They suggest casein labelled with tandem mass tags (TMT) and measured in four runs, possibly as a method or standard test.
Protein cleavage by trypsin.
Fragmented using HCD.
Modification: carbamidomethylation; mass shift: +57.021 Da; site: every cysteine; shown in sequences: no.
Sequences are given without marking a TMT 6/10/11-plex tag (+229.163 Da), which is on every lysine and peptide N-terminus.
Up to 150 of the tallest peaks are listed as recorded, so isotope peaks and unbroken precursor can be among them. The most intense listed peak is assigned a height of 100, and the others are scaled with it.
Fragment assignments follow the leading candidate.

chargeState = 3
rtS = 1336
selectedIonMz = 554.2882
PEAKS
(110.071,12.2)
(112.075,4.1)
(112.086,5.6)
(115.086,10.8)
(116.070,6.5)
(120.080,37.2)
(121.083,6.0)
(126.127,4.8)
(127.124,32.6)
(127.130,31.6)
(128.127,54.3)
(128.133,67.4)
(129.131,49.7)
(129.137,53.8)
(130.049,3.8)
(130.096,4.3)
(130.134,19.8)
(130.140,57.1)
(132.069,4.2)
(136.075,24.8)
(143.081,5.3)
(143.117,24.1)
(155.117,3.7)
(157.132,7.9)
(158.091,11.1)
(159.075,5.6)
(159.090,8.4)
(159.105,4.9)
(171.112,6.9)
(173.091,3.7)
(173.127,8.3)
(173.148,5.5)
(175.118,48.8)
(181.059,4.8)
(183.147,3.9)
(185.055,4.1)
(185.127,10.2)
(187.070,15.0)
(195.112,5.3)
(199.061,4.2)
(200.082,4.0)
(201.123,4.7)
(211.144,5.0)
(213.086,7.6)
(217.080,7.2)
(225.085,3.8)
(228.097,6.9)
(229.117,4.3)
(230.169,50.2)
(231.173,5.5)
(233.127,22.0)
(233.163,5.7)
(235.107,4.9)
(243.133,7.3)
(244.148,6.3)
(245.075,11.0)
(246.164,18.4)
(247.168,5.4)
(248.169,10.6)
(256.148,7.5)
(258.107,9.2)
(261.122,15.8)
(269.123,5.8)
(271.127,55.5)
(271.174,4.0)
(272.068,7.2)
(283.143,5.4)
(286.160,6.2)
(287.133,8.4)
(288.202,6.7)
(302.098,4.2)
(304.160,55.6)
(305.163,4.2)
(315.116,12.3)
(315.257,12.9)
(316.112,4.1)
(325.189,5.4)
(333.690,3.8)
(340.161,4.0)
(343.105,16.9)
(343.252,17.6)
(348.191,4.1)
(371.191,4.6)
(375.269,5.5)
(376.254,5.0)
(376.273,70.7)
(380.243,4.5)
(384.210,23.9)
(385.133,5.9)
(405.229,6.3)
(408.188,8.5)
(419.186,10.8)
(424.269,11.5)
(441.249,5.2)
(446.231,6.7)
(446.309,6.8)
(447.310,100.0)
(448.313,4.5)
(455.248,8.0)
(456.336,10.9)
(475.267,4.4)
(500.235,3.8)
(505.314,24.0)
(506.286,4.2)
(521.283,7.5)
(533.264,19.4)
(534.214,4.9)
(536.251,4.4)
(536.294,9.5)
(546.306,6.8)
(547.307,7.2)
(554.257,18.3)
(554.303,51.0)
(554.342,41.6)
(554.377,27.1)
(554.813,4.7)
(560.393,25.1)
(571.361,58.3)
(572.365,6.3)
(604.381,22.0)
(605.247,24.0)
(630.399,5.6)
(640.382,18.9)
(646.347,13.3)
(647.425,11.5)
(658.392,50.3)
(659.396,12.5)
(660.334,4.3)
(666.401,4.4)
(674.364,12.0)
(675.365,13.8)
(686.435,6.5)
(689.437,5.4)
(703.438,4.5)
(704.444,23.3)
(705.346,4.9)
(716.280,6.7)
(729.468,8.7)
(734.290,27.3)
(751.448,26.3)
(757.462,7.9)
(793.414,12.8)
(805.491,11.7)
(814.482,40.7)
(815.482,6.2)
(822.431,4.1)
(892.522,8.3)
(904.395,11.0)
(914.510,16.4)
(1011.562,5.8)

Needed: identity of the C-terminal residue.
Arginine, written R.

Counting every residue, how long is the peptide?
Residues: 13.

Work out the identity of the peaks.
175.118 = y1+ +R, 304.160 = y2+ +E, 419.186 = y3+ +D, 534.214 = y4+ +D, 605.247 = y5+ +A, 734.290 = y6+ +E, 904.395 = y8+ +GI, 343.252 = b1+ +I, 456.336 = b2+ +L, 571.361 = b3+ +D, 658.392 = b4+ +S, 757.462 = b5+ +V, 814.482 = b6+ +G, 158.091 = y1-NH3+, 287.133 = y2-NH3+, 716.280 = y6-H2O+, 640.382 = b4-H2O+, 315.257 = a1+, 630.399 = a4+, 729.468 = a5+, 302.098 = ADD internal, 316.112 = EAD internal, 371.191 = GIEA internal, 112.086 = R-NH3 immonium, 230.169 = whole tag, 126.127 = reporter, 127.124 = reporter, 127.130 = reporter, 128.127 = reporter, 128.133 = reporter, 129.131 = reporter, 129.137 = reporter, 130.134 = reporter, 130.140 = reporter, 231.173 = whole tag isotope, 305.163 = y2+ isotope, 572.365 = b3+ isotope, 659.396 = b4+ isotope, 815.482 = b6+ isotope

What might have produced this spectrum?
ILDSVGIEADDER
Estimated confidence: almost certain